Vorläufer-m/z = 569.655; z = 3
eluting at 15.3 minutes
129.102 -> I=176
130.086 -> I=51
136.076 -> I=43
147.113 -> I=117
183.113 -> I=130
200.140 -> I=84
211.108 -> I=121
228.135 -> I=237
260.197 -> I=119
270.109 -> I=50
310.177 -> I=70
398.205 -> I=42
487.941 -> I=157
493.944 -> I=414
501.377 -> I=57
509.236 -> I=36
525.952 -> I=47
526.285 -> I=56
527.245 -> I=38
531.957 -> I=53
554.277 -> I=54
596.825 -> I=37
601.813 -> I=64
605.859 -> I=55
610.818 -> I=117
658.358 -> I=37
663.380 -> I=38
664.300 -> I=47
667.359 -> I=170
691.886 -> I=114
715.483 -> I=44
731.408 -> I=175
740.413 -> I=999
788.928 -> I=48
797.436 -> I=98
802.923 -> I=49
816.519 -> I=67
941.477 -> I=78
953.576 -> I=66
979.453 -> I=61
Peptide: INPGDKEHTVDKILK, probability 99%
Chemical formula: C75H127N21O24; Share of listed intensity explained: 71%; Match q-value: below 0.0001; Organism: Cellulophaga lytica
Labelled peaks: {"y1-H2O": 129.102, "y1-NH3": 130.086, "y1": 147.113, "a2": 200.140, "b2-NH3": 211.108, "b2": 228.135, "y2": 260.197, "internal PGD": 270.109, "internal PGDK": 398.205, "y13+++": 493.944, "y4": 501.377, "internal PGDKE": 527.245, "y14+++": 531.957, "y10++": 605.859, "y11++": 663.380, "y12++": 691.886, "y13-H2O++": 731.408, "y13++": 740.413, "y14-NH3++": 788.928, "y14++": 797.436, "y7": 816.519, "y8": 953.576}

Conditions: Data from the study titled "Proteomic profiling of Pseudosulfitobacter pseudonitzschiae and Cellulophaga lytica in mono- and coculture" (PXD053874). The study covers Cellulophaga lytica and Pseudosulfitobacter pseudonitzschiae. Experimental condition: material: cells from agar colonies; medium: RMAR agar (1.2% agar). Cleavage enzyme: trypsin. For these measurements the instrument was Orbitrap Exploris 480 and fragmentation was done by HCD.